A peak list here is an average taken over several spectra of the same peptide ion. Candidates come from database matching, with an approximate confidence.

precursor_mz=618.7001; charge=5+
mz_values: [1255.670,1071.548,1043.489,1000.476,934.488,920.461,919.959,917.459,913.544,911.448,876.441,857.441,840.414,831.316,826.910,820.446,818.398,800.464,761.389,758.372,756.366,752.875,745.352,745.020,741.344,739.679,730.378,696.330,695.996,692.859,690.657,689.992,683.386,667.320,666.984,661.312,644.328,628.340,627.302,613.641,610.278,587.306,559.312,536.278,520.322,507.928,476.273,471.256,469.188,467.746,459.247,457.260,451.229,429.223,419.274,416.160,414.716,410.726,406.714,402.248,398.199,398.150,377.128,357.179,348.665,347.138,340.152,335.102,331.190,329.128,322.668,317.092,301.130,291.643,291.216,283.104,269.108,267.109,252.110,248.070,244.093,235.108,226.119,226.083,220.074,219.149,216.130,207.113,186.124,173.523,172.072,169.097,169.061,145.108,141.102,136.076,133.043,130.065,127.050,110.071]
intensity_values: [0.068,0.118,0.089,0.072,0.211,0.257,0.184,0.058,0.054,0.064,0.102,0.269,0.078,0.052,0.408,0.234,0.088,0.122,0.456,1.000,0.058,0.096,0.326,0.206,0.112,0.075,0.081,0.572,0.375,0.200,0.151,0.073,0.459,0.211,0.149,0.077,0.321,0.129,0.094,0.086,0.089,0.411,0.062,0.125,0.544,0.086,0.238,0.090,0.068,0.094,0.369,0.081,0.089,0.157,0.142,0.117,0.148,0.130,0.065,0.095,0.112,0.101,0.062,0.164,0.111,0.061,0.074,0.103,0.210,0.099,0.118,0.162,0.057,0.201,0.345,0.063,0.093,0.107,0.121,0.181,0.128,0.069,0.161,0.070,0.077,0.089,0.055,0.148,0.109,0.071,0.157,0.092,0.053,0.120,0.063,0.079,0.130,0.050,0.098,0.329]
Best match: [iTRAQ4plex]-WQQGNVFSC[Carbamidomethyl]SVMHEALHNHYTQK[iTRAQ4plex] (99%)
Modified residues: an iTRAQ 4-plex tag on the N-terminus, carbamidomethylation on C9 and an iTRAQ 4-plex tag on K23; Molecular formula: C130[13C]6H201N39[15N]2O38S2; Bonds covered: 21 of 22
Peak identities: 291.216 (y1), 419.274 (y2), 520.322 (y3), 683.386 (y4), 820.446 (y5), 410.726 (y5²⁺), 934.488 (y6), 467.746 (y6²⁺), 1071.548 (y7), 536.278 (y7²⁺), 1255.670 (y9), 628.340 (y9²⁺), 692.859 (y10²⁺), 761.389 (y11²⁺), 507.928 (y11³⁺), 826.910 (y12²⁺), 876.441 (y13²⁺), 919.959 (y14²⁺), 613.641 (y14³⁺), 666.984 (y15³⁺), 1043.489 (y16²⁺), 695.996 (y16³⁺), 745.020 (y17³⁺), 331.190 (b1), 459.247 (b2), 587.306 (b3), 644.328 (b4), 758.372 (b5), 857.441 (b6), 402.248 (y2-NH3), 917.459 (y6-NH3), 752.875 (y11-NH3²⁺), 818.398 (y12-NH3²⁺), 911.448 (y14-NH3²⁺), 627.302 (b4-NH3), 741.344 (b5-NH3), 840.414 (b6-NH3), 559.312 (a3), 730.378 (a5), 172.072 (internal GN), 207.113 (internal FS-CO), 220.074 (internal SC[Carbamidomethyl]-CO), 235.108 (internal FS), 248.070 (internal SC[Carbamidomethyl]), 252.110 (internal HN), 267.109 (internal HE), 269.108 (internal MH), 301.130 (internal HY), 317.092 (internal SC[Carbamidomethyl]S-H2O), 329.128 (internal C[Carbamidomethyl]SV-H2O), 335.102 (internal SC[Carbamidomethyl]S), 347.138 (internal C[Carbamidomethyl]SV), 398.150 (internal MHE), 451.229 (internal HEAL), 469.188 (internal MHEA), 110.071 (imm H), 133.043 (imm C(cam)), 136.076 (imm Y), 145.108 (tag ion), 667.320 (y15³⁺ 13C), 696.330 (y16³⁺ 13C), 745.352 (y17³⁺ 13C), 920.461 (y14²⁺ 13C)

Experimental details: The biological material was derived from Plasmodium falciparum. For these spectra the fragmentation method was HCD.